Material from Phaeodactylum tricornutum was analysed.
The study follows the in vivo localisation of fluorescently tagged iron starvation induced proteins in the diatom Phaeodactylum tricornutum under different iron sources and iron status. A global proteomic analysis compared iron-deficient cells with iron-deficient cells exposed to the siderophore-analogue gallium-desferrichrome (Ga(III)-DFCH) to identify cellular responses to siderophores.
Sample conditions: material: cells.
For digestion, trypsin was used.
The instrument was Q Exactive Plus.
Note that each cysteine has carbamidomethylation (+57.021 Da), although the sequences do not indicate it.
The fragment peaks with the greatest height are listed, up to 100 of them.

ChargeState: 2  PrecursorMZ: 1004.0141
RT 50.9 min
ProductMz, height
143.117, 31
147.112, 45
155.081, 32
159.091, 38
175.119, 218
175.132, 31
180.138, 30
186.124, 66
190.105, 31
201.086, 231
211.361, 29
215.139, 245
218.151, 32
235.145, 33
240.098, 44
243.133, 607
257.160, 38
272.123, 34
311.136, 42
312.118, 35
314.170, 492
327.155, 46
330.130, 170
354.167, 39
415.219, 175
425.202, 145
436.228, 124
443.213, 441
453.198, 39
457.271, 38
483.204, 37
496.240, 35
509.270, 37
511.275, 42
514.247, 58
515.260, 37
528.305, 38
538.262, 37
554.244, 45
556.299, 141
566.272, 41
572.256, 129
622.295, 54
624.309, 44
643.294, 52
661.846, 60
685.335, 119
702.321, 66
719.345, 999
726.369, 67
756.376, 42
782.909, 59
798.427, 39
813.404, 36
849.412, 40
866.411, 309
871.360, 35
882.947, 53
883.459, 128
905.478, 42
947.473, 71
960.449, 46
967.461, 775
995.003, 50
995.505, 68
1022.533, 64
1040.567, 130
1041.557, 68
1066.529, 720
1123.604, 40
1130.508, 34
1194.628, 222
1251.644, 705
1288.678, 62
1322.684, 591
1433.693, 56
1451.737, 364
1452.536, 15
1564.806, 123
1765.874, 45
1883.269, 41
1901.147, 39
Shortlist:
#1 IEAELEAGKVTFPGENFR (prob. 99%)
Molecular formula: C90H139N23O29; Monoisotopic mass: 2006.0109 Da; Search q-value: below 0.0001; Protein's organism: Phaeodactylum tricornutum; Order not fixed by the main ion series: G14-E15, N16-F17
Fragment ions: {"719.345": "y6", "967.461": "y8", "1066.529": "y9", "1251.644": "y11", "243.133": "b2", "1322.684": "y12", "314.170": "b3", "443.213": "b4", "1451.737": "y13", "866.411": "y7", "215.139": "a2", "201.086": "internal-EA", "1194.628": "y10", "175.119": "y1", "415.219": "a4", "330.130": "internal-EAE", "425.202": "b4-H2O", "556.299": "b5", "1040.567": "b10", "436.228": "y3", "1564.806": "y14", "685.335": "b6", "947.473": "y17++", "995.505": "precursor-NH3++", "726.369": "y13++", "186.124": "internal-GK", "702.321": "y6-NH3", "1288.678": "b12", "661.846": "y12++", "782.909": "y14++", "622.295": "y5", "882.947": "y16++", "995.003": "precursor-H2O++", "756.376": "b7", "1123.604": "b11-H2O", "257.160": "internal-AGK", "528.305": "a5", "813.404": "b8", "312.118": "internal-EAE-H2O", "155.081": "internal-PG"}